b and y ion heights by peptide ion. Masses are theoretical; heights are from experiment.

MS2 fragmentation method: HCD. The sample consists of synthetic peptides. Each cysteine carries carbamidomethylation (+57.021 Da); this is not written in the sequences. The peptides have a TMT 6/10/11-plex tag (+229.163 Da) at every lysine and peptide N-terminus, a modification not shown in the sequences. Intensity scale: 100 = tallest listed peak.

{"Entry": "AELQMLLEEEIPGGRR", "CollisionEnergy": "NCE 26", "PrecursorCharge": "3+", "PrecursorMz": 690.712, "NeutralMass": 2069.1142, "mzs": [948.509, 915.517, 802.433, 542.316, 457.246, 328.204, 271.662], "intensities": [50, 50, 50, 100, 50, 100, 100], "label": ["b15++", "b6+", "b5+", "y5+", "y8++", "y6++", "y5++"]}

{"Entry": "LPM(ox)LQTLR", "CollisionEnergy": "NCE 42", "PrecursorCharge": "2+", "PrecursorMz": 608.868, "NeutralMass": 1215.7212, "mzs": [874.482, 828.485, 700.427, 630.393, 587.342, 517.309, 440.307, 437.744, 389.251, 343.254, 288.203, 175.119], "intensities": [2, 1, 2, 9, 7, 5, 3, 1, 6, 100, 14, 66], "label": ["y7+", "b5+", "b4+", "y5+", "b3+", "y4+", "b2+", "y7++", "y3+", "b1+", "y2+", "y1+"]}

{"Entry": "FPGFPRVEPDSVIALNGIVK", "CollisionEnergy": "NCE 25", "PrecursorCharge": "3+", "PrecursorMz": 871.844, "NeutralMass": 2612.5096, "mzs": [1454.878, 1242.798, 1119.628, 1119.146, 1070.094, 1056.698, 1013.552, 985.041, 968.575, 943.614, 928.019, 835.959, 779.417, 759.493, 729.883, 686.367, 645.450, 588.428, 580.327, 475.344, 377.239, 376.276], "intensities": [8, 37, 100, 67, 40, 4, 20, 40, 4, 12, 50, 19, 8, 27, 5, 86, 26, 6, 25, 30, 35, 21], "label": ["y12+", "y10+", "b19++", "y19++", "b18++", "y8+", "b17++", "b16++", "y16++", "y7+", "b15++", "b13++", "b12++", "y5+", "b11++", "b10++", "y4+", "y3+", "b8++", "y2+", "b1+", "y1+"]}

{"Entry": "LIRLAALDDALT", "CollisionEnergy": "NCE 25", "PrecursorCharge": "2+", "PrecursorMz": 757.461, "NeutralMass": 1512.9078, "mzs": [1281.773, 980.682, 796.561, 697.932, 641.390, 605.871, 548.358, 490.845, 434.303, 343.254, 233.150], "intensities": [3, 1, 1, 100, 40, 52, 32, 4, 1, 2, 5], "label": ["b10+", "b7+", "b5+", "b11++", "b10++", "b9++", "b8++", "b7++", "b6++", "b1+", "y2+"]}

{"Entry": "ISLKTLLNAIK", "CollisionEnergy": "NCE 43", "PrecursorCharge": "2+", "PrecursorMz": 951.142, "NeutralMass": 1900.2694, "mzs": [1412.924, 1341.887, 1227.844, 1114.760, 1001.656, 900.608, 787.524, 780.018, 706.966, 674.440, 671.447, 614.426, 560.397, 557.884, 543.370, 501.342, 489.360, 430.286, 376.276, 343.254], "intensities": [8, 22, 13, 19, 35, 37, 19, 9, 17, 24, 30, 12, 31, 13, 18, 10, 29, 38, 100, 46], "label": ["b9+", "b8+", "b7+", "b6+", "y7+", "y6+", "y5+", "y10++", "b9++", "y4+", "b8++", "b7++", "y3+", "b6++", "b3+", "b5++", "y2+", "b2+", "y1+", "b1+"]}

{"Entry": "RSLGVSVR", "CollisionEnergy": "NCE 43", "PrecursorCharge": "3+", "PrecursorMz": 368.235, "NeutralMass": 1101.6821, "mzs": [742.477, 717.425, 643.409, 630.393, 586.387, 517.309, 460.288, 415.258, 386.271, 371.742, 361.219, 322.208, 293.697, 274.187, 237.155, 230.648, 193.639, 175.119], "intensities": [3, 10, 9, 8, 2, 39, 14, 11, 5, 13, 64, 30, 2, 13, 9, 3, 40, 100], "label": ["b5+", "y7+", "b4+", "y6+", "b3+", "y5+", "y4+", "b6++", "b1+", "b5++", "y3+", "b4++", "b3++", "y2+", "b2++", "y4++", "b1++", "y1+"]}